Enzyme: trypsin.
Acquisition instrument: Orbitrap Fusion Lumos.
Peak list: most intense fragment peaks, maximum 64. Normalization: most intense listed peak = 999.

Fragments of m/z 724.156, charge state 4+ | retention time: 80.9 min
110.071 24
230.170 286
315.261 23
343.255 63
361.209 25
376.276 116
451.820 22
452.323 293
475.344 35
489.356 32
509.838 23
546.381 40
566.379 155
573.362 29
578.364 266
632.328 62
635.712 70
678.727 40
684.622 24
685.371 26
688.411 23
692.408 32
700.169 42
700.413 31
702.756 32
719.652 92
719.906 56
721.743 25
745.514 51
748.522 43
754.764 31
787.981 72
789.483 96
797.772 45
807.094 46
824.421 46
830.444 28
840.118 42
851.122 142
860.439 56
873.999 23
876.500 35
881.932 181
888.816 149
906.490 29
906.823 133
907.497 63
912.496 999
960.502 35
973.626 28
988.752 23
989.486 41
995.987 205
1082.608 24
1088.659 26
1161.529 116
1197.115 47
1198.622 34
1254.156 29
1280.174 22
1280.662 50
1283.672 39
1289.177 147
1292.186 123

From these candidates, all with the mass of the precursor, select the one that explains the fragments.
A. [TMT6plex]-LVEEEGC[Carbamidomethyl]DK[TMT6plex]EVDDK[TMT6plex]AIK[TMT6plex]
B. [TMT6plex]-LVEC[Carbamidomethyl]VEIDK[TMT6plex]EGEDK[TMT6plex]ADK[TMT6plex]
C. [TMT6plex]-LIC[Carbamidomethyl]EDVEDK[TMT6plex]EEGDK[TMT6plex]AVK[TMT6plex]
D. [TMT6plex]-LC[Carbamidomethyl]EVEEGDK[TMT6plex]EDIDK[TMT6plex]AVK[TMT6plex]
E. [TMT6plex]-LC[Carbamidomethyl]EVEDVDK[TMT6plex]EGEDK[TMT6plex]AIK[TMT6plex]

Select D ([TMT6plex]-LC[Carbamidomethyl]EVEEGDK[TMT6plex]EDIDK[TMT6plex]AVK[TMT6plex]). The counts of b and y ions that match are 10 for A, 5 for B, 12 for C, 24 for D and 11 for E.

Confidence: 0.99
Annotated peaks:
230.170: whole tag
315.261: a1
343.255: b1
376.276: y1
452.323: y4++
475.344: y2
509.838: y5++
546.381: y3
566.379: y6++
578.364: y9+++
632.328: b3
635.712: y11+++
678.727: y12+++
688.411: y8++
719.652: parent-H2O++++
719.906: parent-NH3++++
721.743: y13+++
754.764: y14+++
797.772: y15+++
807.094: b15+++
824.421: b10++
840.118: b16+++
851.122: y16+++
860.439: b5
881.932: b11++
989.486: b6
995.987: b13++
1161.529: b8